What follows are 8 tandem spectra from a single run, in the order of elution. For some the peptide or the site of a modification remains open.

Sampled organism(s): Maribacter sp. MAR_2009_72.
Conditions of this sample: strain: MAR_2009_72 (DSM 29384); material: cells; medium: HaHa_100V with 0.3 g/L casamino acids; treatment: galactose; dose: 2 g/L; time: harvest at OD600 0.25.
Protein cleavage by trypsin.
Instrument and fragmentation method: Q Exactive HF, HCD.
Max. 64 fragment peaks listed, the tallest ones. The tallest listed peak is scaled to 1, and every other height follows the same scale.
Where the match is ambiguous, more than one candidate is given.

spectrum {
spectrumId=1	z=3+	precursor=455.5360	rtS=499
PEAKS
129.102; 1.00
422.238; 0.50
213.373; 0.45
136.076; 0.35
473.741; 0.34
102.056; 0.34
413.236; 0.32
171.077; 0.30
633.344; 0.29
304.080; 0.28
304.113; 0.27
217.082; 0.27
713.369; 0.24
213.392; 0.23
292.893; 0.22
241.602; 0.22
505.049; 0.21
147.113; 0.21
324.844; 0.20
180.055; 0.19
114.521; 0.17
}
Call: unknown

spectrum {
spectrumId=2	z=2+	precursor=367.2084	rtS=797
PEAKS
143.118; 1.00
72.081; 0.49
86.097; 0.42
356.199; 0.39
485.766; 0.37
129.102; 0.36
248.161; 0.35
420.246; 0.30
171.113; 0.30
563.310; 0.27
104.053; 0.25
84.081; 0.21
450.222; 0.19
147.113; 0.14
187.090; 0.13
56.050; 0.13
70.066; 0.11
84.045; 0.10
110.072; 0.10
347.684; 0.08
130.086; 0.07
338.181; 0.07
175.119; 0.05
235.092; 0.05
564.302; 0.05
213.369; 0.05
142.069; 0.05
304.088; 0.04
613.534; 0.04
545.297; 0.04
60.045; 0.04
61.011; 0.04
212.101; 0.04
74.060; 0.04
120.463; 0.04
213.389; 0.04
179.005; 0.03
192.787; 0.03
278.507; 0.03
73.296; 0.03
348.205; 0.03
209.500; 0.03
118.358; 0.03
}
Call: AVISDTK
P(correct): 50%
Runners-up: another sequence or form 50%
Assigned peaks:
a2 143.118
immonium V 72.081
immonium L/I 86.097
y1-H2O 129.102
y2 248.161
b2 171.113
y5 563.310
immonium K-NH3 84.081
y4 450.222
y1 147.113
y1-NH3 130.086
y5-H2O 545.297
immonium S 60.045
immonium T 74.060

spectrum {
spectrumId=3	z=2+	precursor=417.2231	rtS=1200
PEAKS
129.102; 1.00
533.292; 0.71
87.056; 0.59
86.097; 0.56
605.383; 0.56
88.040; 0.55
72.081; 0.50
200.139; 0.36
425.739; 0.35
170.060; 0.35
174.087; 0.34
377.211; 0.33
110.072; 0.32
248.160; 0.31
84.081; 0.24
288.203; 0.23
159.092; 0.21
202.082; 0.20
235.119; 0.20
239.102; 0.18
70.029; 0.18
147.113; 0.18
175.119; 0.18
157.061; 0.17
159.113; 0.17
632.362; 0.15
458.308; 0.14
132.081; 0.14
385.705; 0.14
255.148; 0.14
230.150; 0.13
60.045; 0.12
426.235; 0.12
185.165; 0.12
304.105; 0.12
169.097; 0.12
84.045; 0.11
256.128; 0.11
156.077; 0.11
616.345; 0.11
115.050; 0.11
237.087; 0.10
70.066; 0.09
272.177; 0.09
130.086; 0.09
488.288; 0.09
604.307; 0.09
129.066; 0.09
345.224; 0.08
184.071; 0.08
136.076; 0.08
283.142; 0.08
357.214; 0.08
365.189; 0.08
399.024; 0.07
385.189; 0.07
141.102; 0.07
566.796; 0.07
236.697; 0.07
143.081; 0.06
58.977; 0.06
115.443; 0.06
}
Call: NSVDGLTK
P(correct): 70%
Runners-up: another sequence or form 30%
Assigned peaks:
y1-H2O 129.102
y5 533.292
a1 87.056
immonium L/I 86.097
immonium D 88.040
immonium V 72.081
a2 174.087
y2 248.160
immonium K-NH3 84.081
b2 202.082
y1 147.113
y6 632.362
y2-H2O 230.150
immonium S 60.045
y1-NH3 130.086
b2-H2O 184.071
b3-H2O 283.142

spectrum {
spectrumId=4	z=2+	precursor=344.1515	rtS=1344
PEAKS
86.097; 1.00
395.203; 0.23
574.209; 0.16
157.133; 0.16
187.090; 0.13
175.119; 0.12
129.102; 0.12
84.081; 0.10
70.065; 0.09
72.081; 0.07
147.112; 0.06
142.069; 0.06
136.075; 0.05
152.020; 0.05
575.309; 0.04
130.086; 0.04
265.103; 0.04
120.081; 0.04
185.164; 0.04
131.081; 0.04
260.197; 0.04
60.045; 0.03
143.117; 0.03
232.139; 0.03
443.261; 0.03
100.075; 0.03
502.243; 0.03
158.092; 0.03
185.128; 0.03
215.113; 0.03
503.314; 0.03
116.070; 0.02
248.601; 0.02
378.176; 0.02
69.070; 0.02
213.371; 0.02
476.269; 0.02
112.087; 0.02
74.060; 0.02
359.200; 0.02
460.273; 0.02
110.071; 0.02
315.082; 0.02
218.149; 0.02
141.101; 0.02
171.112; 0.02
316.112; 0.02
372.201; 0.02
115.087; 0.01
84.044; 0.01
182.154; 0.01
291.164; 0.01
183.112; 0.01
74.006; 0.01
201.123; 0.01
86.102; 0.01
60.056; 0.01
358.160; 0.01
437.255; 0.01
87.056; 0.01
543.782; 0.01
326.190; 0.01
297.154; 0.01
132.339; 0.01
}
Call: unknown

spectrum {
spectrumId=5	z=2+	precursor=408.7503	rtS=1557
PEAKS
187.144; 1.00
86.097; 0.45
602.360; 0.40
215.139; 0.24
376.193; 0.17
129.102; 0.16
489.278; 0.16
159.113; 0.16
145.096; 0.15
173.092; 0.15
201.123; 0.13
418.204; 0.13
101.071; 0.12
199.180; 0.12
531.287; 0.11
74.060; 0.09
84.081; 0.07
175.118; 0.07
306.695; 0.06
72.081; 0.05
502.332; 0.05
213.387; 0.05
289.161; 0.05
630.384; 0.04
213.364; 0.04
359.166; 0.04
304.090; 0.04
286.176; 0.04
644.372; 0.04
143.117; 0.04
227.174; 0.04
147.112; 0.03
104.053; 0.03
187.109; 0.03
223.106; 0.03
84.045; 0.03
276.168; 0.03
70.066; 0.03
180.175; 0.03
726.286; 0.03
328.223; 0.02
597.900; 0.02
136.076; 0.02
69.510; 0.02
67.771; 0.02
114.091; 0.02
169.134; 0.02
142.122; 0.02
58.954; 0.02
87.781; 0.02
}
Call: TIIISNR
P(correct): 80%
Runners-up: another sequence or form 20%
Assigned peaks:
a2 187.144
immonium L/I 86.097
y5 602.360
b2 215.139
y3 376.193
y4 489.278
int. IS 201.123
int. II-CO 199.180
a1 74.060
y1 175.118
y2 289.161
y3-NH3 359.166
int. II 227.174
b3 328.223
Likely co-fragmented peptide: TALLEGGR (2+, m/z 408.73): b2 173.092, b3 286.176, y4 418.204, y5 531.287, y6 644.372

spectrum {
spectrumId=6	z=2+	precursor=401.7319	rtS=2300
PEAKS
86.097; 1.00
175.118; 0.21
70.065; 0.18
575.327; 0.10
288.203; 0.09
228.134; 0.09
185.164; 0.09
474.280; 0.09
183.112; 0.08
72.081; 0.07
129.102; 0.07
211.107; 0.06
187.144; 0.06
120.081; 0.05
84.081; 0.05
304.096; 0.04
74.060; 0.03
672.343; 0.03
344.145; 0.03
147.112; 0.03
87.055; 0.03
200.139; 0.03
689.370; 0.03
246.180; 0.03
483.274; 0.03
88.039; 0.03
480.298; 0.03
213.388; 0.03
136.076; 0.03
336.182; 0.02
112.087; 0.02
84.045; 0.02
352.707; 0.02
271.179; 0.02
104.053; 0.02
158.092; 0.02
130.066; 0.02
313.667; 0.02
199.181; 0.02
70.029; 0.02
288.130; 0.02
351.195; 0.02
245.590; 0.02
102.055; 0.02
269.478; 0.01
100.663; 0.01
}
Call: unidentified

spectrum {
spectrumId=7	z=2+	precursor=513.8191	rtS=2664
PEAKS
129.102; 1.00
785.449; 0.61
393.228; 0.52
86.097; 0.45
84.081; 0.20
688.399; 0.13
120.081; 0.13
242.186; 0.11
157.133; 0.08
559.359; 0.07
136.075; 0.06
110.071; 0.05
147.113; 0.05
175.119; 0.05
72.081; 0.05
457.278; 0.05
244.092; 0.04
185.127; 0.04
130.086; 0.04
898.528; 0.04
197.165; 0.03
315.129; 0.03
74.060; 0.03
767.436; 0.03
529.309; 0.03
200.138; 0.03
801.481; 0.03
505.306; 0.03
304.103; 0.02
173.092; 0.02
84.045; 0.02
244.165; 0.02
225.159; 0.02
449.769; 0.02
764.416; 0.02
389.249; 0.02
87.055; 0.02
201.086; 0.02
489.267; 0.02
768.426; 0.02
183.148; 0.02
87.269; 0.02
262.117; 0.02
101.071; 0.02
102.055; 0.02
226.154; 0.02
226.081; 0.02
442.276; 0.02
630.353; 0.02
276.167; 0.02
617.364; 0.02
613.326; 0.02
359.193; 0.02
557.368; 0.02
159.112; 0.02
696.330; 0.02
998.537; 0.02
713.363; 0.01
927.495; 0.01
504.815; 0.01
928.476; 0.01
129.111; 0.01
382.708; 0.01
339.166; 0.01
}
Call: no reliable match

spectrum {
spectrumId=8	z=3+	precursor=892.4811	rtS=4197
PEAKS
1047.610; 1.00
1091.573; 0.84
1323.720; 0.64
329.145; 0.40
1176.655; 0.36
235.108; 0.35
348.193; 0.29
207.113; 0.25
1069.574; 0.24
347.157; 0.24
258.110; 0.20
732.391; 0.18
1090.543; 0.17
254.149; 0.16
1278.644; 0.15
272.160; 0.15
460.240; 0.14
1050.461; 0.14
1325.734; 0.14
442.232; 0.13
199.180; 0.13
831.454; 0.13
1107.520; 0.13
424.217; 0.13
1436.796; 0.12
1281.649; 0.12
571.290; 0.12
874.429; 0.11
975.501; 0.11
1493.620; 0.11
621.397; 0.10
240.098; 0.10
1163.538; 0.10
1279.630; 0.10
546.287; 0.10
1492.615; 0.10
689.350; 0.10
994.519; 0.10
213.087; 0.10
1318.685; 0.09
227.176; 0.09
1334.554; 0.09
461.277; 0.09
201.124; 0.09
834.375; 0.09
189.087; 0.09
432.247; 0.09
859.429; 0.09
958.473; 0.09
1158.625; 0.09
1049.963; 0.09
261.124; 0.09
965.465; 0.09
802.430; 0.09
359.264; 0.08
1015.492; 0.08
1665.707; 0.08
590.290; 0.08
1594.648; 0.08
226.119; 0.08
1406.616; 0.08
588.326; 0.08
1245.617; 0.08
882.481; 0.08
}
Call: no reliable match
Seems to contain ions of: STSALFEPTLDYVIVK (2+, m/z 891.98): b2 189.087, b4 347.157, y3 359.264, b5 460.240, y5 621.397, y9 1047.610, y10 1176.655, y11 1323.720, y12 1436.796